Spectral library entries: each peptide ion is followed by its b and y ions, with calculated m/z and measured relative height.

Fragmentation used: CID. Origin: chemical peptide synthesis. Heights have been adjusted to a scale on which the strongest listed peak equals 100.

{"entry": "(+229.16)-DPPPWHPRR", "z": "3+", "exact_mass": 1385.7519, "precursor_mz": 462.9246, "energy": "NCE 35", "mz": [175.119, 214.640, 283.169, 331.220, 345.197, 376.209, 424.736, 428.273, 442.250, 473.262, 480.250, 521.788, 528.777, 539.303, 565.332, 606.827, 636.355, 751.411, 822.435, 848.464], "intensity": [11.0, 1.0, 3.0, 1.0, 83.0, 9.0, 11.0, 16.0, 24.0, 13.0, 4.0, 100.0, 3.0, 4.0, 3.0, 11.0, 1.0, 2.0, 5.0, 2.0], "annotation": ["y1", "y3²⁺", "y4²⁺", "y2", "b1", "y5²⁺", "y6²⁺", "y3", "b2", "y7²⁺", "b6²⁺", "y8²⁺", "b7²⁺", "b3", "y4", "b8²⁺", "b4", "y5", "b5", "y6"]}

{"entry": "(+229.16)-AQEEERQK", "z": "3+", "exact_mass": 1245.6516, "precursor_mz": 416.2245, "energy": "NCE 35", "mz": [147.113, 216.140, 280.661, 301.207, 345.182, 409.704, 429.266, 431.272, 473.733, 486.751, 550.780, 558.308, 560.315, 687.351, 689.358, 816.394], "intensity": [4.5, 22.7, 68.2, 36.4, 50.0, 9.1, 50.0, 18.2, 18.2, 36.4, 77.3, 68.2, 100.0, 36.4, 18.2, 9.1], "annotation": ["y1", "y3²⁺", "y4²⁺", "b1", "y5²⁺", "y6²⁺", "b2", "y3", "y7²⁺", "b6²⁺", "b7²⁺", "b3", "y4", "b4", "y5", "b5"]}

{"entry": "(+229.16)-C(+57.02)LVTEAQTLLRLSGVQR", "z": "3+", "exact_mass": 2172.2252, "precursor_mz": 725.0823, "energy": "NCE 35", "mz": [230.137, 390.201, 459.267, 503.285, 521.330, 546.299, 571.854, 602.353, 635.883, 659.383, 671.402, 703.401, 735.923, 757.932, 786.447, 814.474, 815.485, 832.444, 835.981, 857.990, 886.501, 892.523, 903.481, 928.569, 936.035, 1000.064, 1031.539, 1132.587, 1358.755], "intensity": [12.2, 17.1, 7.3, 19.5, 4.9, 21.9, 4.9, 26.8, 12.2, 41.5, 100.0, 43.9, 2.4, 21.9, 26.8, 14.6, 7.3, 43.9, 12.2, 17.1, 26.8, 46.3, 19.5, 4.9, 26.8, 85.4, 4.9, 4.9, 2.4], "annotation": ["y4²⁺", "b1", "y4", "b2", "y9²⁺", "y5", "y10²⁺", "b3", "y11²⁺", "y6", "y12²⁺", "b4", "y13²⁺", "b11²⁺", "y14²⁺", "b12²⁺", "y7", "b5", "y15²⁺", "b13²⁺", "b14²⁺", "y16²⁺", "b6", "y8", "b15²⁺", "b16²⁺", "b7", "b8", "b10"]}

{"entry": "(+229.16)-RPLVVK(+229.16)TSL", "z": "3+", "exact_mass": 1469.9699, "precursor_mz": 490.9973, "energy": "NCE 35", "mz": [193.639, 219.134, 242.166, 298.708, 320.182, 348.242, 386.271, 397.776, 438.292, 543.360, 576.405, 596.408, 626.929, 670.445, 677.440, 695.477, 776.508, 794.545, 875.576, 1085.713], "intensity": [8.7, 21.7, 4.3, 19.6, 15.2, 32.6, 39.1, 34.8, 100.0, 6.5, 100.0, 15.2, 23.9, 23.9, 71.7, 15.2, 67.4, 10.9, 10.9, 13.0], "annotation": ["b1²⁺", "y2", "b2²⁺", "b3²⁺", "y3", "b4²⁺", "b1", "b5²⁺", "y6²⁺", "y8²⁺", "b6²⁺", "b3", "b7²⁺", "b8²⁺", "y4", "b4", "y5", "b5", "y6", "y8"]}